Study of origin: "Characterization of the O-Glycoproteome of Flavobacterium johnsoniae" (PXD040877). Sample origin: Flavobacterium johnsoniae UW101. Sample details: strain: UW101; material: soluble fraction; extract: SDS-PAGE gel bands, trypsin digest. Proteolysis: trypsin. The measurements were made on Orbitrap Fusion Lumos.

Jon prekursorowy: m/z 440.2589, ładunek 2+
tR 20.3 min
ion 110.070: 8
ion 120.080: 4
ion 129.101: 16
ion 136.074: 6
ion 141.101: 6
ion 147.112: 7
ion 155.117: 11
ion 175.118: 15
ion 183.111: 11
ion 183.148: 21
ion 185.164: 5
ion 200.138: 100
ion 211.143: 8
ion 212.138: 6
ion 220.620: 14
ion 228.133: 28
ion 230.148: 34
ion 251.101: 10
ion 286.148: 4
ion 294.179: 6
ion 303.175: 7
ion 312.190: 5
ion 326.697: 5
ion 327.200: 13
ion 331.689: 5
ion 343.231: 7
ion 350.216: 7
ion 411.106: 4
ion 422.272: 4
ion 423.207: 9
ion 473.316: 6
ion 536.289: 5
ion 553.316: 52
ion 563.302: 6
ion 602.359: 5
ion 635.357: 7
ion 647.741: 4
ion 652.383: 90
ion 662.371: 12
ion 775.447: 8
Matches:
#1 NIVLHQR: very likely, 90%
Calculated monoisotopic mass: 878.5086 Da; Precursor mass error: -6.1 ppm; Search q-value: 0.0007; Order not shown by the fragments: N1-I2, L4-H5
Fragment matches:
ion 110.070: 8 = Imm-H
ion 120.080: 4 = ?
ion 129.101: 16 = ?
ion 136.074: 6 = ?
ion 141.101: 6 = ?
ion 147.112: 7 = ?
ion 155.117: 11 = ?
ion 175.118: 15 = y1+
ion 183.111: 11 = ?
ion 183.148: 21 = ?
ion 185.164: 5 = ?
ion 200.138: 100 = a2+
ion 211.143: 8 = ?
ion 212.138: 6 = ?
ion 220.620: 14 = ?
ion 228.133: 28 = b2+
ion 230.148: 34 = ?
ion 251.101: 10 = ?
ion 286.148: 4 = y2-NH3+
ion 294.179: 6 = ?
ion 303.175: 7 = y2+
ion 312.190: 5 = ?
ion 326.697: 5 = y5++
ion 327.200: 13 = b3+
ion 331.689: 5 = ?
ion 343.231: 7 = ?
ion 350.216: 7 = internal VLH
ion 411.106: 4 = ?
ion 422.272: 4 = b4-H2O+
ion 423.207: 9 = y3-NH3+
ion 473.316: 6 = ?
ion 536.289: 5 = y4-NH3+
ion 553.316: 52 = y4+
ion 563.302: 6 = ?
ion 602.359: 5 = ?
ion 635.357: 7 = y5-NH3+
ion 647.741: 4 = ?
ion 652.383: 90 = y5+
ion 662.371: 12 = ?
ion 775.447: 8 = ?